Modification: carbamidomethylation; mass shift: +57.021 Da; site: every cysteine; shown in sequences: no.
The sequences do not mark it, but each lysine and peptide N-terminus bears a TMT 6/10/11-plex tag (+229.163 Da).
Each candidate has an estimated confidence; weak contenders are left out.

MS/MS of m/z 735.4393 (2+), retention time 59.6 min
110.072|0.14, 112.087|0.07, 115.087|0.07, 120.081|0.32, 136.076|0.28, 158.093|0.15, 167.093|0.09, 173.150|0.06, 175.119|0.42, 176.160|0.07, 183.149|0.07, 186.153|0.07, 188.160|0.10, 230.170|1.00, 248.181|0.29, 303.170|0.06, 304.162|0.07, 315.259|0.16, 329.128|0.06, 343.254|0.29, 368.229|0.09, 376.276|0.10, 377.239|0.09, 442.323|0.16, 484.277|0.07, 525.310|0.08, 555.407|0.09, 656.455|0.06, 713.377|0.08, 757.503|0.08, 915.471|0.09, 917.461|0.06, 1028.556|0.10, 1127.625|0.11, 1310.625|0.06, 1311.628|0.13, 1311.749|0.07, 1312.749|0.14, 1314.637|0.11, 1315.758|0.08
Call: LVLTTPACPLR [99%]
Modifications: only the fixed ones
Formula: C63[13C]4H117N16[15N]O17S
Cleavages seen: 6 of 10
Protein: Iron-sulfur cluster carrier protein (Synpcc7942_1105, Q31P84)
Location: 44-54
Annotated peaks: 175.119 = y1 | 713.377 = y6 | 915.471 = y8 | 1028.556 = y9 | 1127.625 = y10 | 343.254 = b1 | 442.323 = b2 | 555.407 = b3 | 656.455 = b4 | 757.503 = b5 | 158.093 = y1-NH3 | 368.229 = y3-NH3 | 315.259 = a1 | 329.128 = internal PAC | 112.087 = imm(R-NH3) | 230.170 = intact tag

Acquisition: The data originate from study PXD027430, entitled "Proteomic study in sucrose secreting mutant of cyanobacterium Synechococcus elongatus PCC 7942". The sample comes from Synechococcus elongatus PCC 7942 = FACHB-805. The sample: strain: PCC 7942. Peptides were produced with trypsin as the protease. Recorded on Q Exactive HF.